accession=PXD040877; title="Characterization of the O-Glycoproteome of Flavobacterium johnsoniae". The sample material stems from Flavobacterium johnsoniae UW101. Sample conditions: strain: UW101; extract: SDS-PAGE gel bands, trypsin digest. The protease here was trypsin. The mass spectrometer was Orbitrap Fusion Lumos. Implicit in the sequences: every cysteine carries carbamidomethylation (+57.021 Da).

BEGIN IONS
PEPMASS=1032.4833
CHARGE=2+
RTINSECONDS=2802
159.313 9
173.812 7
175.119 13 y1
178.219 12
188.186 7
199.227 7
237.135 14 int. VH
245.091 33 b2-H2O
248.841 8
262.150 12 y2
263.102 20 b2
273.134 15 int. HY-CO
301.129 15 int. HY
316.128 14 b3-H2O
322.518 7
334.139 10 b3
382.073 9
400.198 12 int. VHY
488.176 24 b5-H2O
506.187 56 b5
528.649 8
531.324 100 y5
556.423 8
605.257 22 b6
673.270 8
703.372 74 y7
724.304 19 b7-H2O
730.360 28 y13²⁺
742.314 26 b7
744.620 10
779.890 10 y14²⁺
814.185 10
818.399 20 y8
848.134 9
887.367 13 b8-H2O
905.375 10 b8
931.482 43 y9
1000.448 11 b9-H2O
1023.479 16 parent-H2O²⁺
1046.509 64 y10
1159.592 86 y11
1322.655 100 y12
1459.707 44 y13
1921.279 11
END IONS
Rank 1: (ac)-YGAGDVHYLDLDGDGVISR
P(correct): 85%
Not ruled out: another sequence or form (15%)
Mods: acetylation on the N-terminus
Error: -3.7 ppm
Protein match: SusC-like TonB-dependent receptor (Fjoh_4814, A5FAF5)
Taxon: Flavobacterium johnsoniae
Measured neutral mass: 2062.952 Da